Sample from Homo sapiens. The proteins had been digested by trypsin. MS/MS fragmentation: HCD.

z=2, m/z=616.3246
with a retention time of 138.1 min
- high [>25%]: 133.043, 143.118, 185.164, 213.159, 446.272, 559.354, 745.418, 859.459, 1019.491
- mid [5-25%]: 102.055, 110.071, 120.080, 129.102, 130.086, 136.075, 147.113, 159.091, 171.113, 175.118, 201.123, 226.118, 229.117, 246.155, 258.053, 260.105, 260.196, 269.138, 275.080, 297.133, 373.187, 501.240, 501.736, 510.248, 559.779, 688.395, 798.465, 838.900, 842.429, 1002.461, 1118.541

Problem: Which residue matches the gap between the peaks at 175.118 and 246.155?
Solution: Spacing 71.037 -> alanine (A), residue mass 71.037.

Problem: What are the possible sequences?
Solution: LVC(+57.02)NGELSLAR, probability 0.99

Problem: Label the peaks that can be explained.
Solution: 1019.491 -> y9, 185.164 -> a2, 859.459 -> y8, 745.418 -> y7, 133.043 -> immonium C(cam), 559.354 -> y5, 213.159 -> b2, 446.272 -> y4, 175.118 -> y1, 1002.461 -> y9-NH3, 510.248 -> y9++, 275.080 -> int. C(+57.02)N, 201.123 -> int. LS, 688.395 -> y6, 501.736 -> y9-NH3++, 842.429 -> y8-NH3, 373.187 -> b3, 102.055 -> immonium E, 559.779 -> y10++, 501.240 -> y9-H2O++, 260.105 -> int. VC(+57.02), 246.155 -> y2

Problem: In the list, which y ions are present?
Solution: y1, y2, y4, y5, y6, y7, y8, y9 and y10.